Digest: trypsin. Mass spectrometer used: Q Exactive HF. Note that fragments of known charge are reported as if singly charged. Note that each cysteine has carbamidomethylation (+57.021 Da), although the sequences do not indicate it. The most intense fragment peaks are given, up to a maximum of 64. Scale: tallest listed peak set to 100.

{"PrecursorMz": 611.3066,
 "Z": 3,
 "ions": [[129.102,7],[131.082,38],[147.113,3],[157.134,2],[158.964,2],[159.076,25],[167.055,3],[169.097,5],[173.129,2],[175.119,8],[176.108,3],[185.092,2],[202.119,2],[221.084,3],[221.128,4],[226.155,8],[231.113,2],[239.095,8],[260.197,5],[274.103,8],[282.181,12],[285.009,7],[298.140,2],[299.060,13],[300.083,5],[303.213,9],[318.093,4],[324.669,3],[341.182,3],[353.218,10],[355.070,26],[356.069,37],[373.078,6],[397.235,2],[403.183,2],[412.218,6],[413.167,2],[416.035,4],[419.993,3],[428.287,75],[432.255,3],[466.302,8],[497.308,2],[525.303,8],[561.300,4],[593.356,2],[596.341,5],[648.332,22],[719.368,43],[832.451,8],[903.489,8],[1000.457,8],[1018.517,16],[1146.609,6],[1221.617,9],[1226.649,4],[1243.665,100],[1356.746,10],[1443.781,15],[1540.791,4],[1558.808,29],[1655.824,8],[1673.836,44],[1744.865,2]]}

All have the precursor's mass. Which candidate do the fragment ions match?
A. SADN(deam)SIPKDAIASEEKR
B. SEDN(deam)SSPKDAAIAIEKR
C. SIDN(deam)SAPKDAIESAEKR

A. The number of matched b and y ions is 20 for A, 4 for B and 11 for C.

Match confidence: 0.98
Peak labels: y(1) (175.119) | y(2) (303.213) | y(3) (432.255) | y(4) (561.300) | y(5) (648.332) | y(5) 2+ (324.669) | y(6) (719.368) | y(7) (832.451) | y(8) (903.489) | y(9) (1018.517) | y(10) (1146.609) | y(11) (1243.665) | y(12) (1356.746) | y(13) (1443.781) | y(14) (1558.808) | y(15) (1673.836) | y(16) (1744.865) | b(2) (159.076) | b(3) (274.103) | b(10) (1000.457) | y(11)-NH3 (1226.649) | y(14)-H2O (1540.791) | y(15)-H2O (1655.824) | a(2) (131.082) | internal-PK (226.155) | internal-DN(deam)S-H2O (300.083) | internal-DN(deam)S (318.093) | internal-PKD (341.182) | internal-PKDA (412.218) | internal-PKDAI (525.303) | internal-PKDAIA (596.341)